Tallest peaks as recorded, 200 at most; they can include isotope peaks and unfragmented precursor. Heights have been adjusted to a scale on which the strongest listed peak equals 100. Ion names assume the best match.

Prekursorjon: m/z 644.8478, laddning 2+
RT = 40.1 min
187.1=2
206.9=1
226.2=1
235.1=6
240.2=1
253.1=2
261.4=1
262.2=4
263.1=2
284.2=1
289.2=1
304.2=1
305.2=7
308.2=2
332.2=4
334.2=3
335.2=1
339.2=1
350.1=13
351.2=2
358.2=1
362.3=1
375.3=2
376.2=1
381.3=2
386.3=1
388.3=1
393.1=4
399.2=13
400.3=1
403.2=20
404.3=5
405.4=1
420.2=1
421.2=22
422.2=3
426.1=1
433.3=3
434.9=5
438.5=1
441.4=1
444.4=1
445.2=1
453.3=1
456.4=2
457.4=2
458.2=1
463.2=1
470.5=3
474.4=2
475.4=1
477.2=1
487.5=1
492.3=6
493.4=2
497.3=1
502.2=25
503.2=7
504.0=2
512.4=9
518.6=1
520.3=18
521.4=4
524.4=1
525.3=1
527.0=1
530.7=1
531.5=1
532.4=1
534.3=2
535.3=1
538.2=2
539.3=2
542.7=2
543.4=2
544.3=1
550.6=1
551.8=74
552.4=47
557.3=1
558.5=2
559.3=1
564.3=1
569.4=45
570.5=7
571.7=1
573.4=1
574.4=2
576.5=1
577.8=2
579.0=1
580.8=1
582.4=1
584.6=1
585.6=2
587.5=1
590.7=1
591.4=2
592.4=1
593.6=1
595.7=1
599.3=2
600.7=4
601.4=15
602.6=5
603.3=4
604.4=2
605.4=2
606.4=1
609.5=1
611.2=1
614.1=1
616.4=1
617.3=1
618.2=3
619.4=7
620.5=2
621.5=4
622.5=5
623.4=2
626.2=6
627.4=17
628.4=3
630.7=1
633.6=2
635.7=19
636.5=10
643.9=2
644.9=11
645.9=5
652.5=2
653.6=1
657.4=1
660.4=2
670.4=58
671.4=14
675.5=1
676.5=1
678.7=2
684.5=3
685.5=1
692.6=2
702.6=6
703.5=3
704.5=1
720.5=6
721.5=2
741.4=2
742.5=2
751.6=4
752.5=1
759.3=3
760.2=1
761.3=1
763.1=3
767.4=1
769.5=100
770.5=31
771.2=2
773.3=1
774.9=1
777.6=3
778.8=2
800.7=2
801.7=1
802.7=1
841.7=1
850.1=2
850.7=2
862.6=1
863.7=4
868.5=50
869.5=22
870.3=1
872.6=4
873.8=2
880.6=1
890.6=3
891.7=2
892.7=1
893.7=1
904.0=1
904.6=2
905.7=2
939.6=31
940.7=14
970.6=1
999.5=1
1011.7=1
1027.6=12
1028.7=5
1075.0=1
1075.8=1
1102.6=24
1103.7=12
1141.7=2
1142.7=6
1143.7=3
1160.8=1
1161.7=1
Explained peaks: y2 262.2, y3 399.2, y4 512.4, y5 569.4, y6 670.4, y7 769.5, y8 868.5, y9 939.6, y10 1102.6, y10++ 551.8, b3 350.1, b4 421.2, b5 520.3, b6 619.4, b7 720.5, b8 777.6, b9 890.6, b10 1027.6, b11 1142.7, y3-H2O 381.3, b3-H2O 332.2, b4-H2O 403.2, b5-H2O 502.2, b9-H2O 872.6, a5 492.3, a6 591.4, b6-H2O or y11++ 601.4, p-H2O++ 635.7, b3 isotope 351.2, y3 isotope 400.3, b4-H2O isotope 404.3, b4 isotope 422.2, b5-H2O isotope 503.2, b5 isotope 521.4, y5 isotope 570.5, b6 isotope 620.5, y6 isotope 671.4, b7 isotope 721.5, y7 isotope 770.5, y8 isotope 869.5, b9-H2O isotope 873.8, b9 isotope 891.7, y9 isotope 940.7, b10 isotope 1028.7, y10 isotope 1103.7, b11 isotope 1143.7
Best hit: SVYAVVTGIHDK [99%]
Chemical formula: C58H93N15O18
Theoretical neutral mass: 1287.6823 Da
Precursor mass error: -1.0 ppm
Share of listed intensity explained: 68%
Bonds covered: 10 of 11
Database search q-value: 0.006
Protein: Listeria/Bacterioides repeat-containing protein (SAMN02745229_03511, A0A1M6DFM6)
Residues: 541-552
Specificity: one end was not made by the enzyme
Stretches of unproven order: S1-V2

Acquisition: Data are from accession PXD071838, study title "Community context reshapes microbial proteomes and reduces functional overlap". The protease here was trypsin. Precursors were fragmented using CID. Expect fragment mass errors of up to 0.5 m/z.